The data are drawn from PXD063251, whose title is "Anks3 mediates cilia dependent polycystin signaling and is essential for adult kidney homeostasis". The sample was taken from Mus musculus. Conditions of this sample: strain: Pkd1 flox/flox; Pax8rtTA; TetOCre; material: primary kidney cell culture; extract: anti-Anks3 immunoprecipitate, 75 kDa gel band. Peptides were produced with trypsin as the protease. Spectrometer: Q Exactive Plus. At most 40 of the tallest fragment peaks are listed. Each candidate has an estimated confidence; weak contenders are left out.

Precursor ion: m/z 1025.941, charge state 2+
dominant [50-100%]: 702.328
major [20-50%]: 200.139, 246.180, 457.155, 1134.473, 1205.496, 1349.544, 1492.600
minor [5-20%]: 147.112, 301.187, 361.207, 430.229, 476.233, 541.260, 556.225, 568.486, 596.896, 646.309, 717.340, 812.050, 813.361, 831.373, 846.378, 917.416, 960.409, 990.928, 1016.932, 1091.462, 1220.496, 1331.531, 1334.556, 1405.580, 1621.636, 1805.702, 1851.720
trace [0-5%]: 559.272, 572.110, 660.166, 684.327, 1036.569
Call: AKTEESAEAC(pam)EEPEDDVK
Certainty: 0.90
Molecular formula: C82H131N21O38S
Calculated mass: 2049.8685 Da
Measured neutral mass: 2049.867 Da
Order not shown by the fragments: A1-K2, P13-E14
Fragment ions:
mz,ion
702.328,y6+
246.180,y2+
1349.544,b12+
457.155,internal PEDD
1205.496,y10+
1134.473,y9+
1492.600,y13+
200.139,b2+
1334.556,y11+
831.373,y7+
960.409,y8+
1851.720,y16+
1405.580,y12+
476.233,y4+
1805.702,b16+
556.225,internal PEDDV
361.207,y3+
917.416,b9+
846.378,b8+
147.112,y1+
1331.531,b12-H2O+
1621.636,y14+
301.187,b3+
1016.932,p-H2O++
1220.496,b11+
813.361,y7-H2O+
646.309,b6+
717.340,b7+
430.229,b4+
1091.462,b10+
541.260,b5-H2O+
684.327,y6-H2O+
559.272,b5+